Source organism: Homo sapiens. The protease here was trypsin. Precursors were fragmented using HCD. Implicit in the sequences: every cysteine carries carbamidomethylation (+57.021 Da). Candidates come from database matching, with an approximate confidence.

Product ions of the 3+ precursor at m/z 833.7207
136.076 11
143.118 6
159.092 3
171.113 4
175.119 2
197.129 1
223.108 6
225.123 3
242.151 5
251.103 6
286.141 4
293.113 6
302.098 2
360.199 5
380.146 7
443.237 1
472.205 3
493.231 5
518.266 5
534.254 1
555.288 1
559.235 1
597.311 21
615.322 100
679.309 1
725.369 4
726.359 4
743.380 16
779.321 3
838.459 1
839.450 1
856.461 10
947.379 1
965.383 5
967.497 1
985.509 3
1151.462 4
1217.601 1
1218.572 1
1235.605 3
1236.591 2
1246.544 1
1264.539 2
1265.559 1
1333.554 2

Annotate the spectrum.
175.119 -> y1 +R, 360.199 -> y4 +GGA, 518.266 -> y6 +GT, 615.322 -> y7 +P, 743.380 -> y8 +Q, 856.461 -> y9 +L, 985.509 -> y10 +E, 1235.605 -> y12 +SY, 171.113 -> b2 +AV, 286.141 -> b3 +D, 472.205 -> b5 +AD, 559.235 -> b6 +S, 779.321 -> b8 +GY, 965.383 -> b10 +N[+0.9840]A, 1151.462 -> b11 +W, 1264.539 -> b12 +L, 443.237 -> y5-H2O, 597.311 -> y7-H2O, 725.369 -> y8-H2O, 726.359 -> y8-NH3, 838.459 -> y9-H2O, 967.497 -> y10-H2O, 1217.601 -> y12-H2O, 1218.572 -> y12-NH3, 947.379 -> b10-H2O, 1246.544 -> b12-H2O, 143.118 -> a2, 223.108 -> int SY-CO, 242.151 -> int LQ, 251.103 -> int SY, 293.113 -> int YE, 302.098 -> int DAD, 380.146 -> int SYE, 493.231 -> int LSYE, 534.254 -> int YELQ, 136.076 -> immonium Y, 159.092 -> immonium W

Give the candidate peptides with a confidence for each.
AVDADSGYN[+0.9840]AWLSYELQPGTGGAR
ID confidence: near certain

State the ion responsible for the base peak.
You are looking at y7 at m/z 615.322, which corresponds to the last 7 residues (PGTGGAR), charge 1+.

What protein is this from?
Protocadherin alpha-3 (PCDHA3, Q9Y5H8), residues 596 to 619; the same sequence is also encoded elsewhere (other genes: 1).

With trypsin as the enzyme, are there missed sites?
The peptide contains none.